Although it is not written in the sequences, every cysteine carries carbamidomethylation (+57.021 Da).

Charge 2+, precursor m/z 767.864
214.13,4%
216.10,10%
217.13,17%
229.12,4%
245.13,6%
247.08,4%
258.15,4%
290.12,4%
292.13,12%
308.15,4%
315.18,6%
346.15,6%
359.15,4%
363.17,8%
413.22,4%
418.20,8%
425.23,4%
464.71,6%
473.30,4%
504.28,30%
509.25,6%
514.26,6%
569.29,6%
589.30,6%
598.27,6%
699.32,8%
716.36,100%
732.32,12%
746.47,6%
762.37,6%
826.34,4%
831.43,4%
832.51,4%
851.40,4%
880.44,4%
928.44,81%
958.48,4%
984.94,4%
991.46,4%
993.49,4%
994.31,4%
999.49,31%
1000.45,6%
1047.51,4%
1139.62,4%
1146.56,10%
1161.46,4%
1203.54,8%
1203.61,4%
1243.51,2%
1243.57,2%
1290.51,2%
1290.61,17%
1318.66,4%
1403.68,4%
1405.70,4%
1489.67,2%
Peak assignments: 716.36 -> y6, 928.44 -> y8, 999.49 -> y9, 504.28 -> y4, 217.13 -> a2, 1290.61 -> y12, 292.13 -> internal-SGF, 1146.56 -> y10, 1203.54 -> y11, 363.17 -> internal-SGFA, 699.32 -> y6-NH3, 464.71 -> y8(2+), 1403.68 -> y13
Proposed sequence: MLSGFAPDPDSLER - confident
PTMs: none
Share of listed intensity explained: 61%
Backbone bonds with an ion: 8 of 13
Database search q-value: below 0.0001
Observed mass: 1533.713 Da

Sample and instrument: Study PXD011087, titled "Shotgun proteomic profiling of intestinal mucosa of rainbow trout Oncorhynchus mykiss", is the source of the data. The sample derives from Oncorhynchus mykiss. Rainbow trout were bath-exposed to Yersinia ruckeri biotype 1 (CSF007-82) or biotype 2 (A7959-11), or mock-exposed to sterile broth, and the posterior intestinal mucosa was sampled to profile proteome changes. Pools of three fish form three biological replicates per group; these runs are the information-dependent acquisition runs at 3 days post exposure. Sample conditions: material: posterior intestinal mucosa; treatment: mock exposure (sterile tryptic soya broth); time: 3 days post exposure; extract: FASP tryptic digest. Digestion: trypsin. The instrument was TripleTOF 5600.